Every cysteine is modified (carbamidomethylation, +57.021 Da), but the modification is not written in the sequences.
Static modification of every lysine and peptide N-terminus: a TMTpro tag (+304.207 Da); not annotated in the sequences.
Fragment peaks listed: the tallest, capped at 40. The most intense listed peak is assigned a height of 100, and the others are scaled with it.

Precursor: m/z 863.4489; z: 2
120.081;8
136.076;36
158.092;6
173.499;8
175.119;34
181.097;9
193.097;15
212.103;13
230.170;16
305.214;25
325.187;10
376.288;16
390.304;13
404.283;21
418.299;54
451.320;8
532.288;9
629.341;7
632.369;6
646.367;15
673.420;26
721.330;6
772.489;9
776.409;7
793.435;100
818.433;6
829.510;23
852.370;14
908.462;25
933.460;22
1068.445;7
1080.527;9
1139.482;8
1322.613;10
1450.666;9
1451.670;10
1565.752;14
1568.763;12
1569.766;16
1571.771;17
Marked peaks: 120.081 [Imm-F] | 158.092 [y1-17] | 175.119 [y1] | 212.103 [int(PN)] | 305.214 [tag ion] | 325.187 [int(PNL)] | 376.288 [a1] | 404.283 [b1] | 532.288 [y4-17] | 629.341 [y5-17] | 632.369 [b3] | 646.367 [y5] | 776.409 [y6-17] | 793.435 [y6] | 818.433 [b5] | 908.462 [y7] | 933.460 [b6] | 1080.527 [b7] | 1322.613 [y11]
Leading candidate: VNNADDFPNLFR
Reliability: 0.99
Chemical formula: C71[13C]7H117N19[15N]2O23; Theoretical neutral mass: 1724.8807 Da; Precursor mass error: +1.5 ppm; Source protein: Acetyl-CoA carboxylase 1 (Acaca, P11497); Location: 323-334; Taxon: Rattus norvegicus

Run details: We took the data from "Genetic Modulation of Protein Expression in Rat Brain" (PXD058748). Biological source: Rattus norvegicus. The sample: material: whole brain. Peptides were generated by digestion with trypsin. The peptide ions were fragmented by HCD; the mass spectrometer was Orbitrap Fusion.